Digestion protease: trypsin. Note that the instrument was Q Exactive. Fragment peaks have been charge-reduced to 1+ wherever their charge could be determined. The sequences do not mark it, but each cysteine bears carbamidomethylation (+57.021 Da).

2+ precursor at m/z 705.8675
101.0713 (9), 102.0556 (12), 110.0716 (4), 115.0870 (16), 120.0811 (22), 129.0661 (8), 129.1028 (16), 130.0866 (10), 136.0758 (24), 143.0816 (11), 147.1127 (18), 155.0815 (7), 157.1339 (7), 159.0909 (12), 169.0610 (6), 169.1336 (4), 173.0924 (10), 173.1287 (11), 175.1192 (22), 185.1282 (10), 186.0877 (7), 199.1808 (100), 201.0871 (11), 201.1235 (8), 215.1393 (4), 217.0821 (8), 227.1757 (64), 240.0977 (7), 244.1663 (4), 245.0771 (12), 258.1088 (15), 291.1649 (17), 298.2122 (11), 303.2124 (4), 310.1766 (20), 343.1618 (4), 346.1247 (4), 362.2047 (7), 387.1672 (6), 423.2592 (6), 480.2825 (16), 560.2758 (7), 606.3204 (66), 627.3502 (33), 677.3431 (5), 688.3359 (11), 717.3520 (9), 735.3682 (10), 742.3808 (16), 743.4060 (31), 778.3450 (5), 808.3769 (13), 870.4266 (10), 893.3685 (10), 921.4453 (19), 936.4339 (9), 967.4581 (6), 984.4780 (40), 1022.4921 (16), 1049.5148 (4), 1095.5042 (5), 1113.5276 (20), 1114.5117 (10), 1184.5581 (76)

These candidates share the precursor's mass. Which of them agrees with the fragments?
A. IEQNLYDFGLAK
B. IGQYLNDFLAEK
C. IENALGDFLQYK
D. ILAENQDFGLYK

(D)

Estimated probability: 99%
Ion assignments:
a2: 199.1808
y10: 1184.5581
b2: 227.1757
y8: 984.4780
y5: 627.3502
imm. Y: 136.0758
imm. F: 120.0811
y9: 1113.5276
y2: 310.1766
y1: 147.1127
y4: 480.2825
y6: 742.3808
y1-H2O: 129.1028
imm. E: 102.0556
int(AE): 201.0871
b3: 298.2122
int(AE-CO): 173.0924
y1-NH3: 130.0866
int(LA): 185.1282
imm. Q: 101.0713
int(LA-CO): 157.1339
y3: 423.2592
y8-NH3: 967.4581
y9-H2O: 1095.5042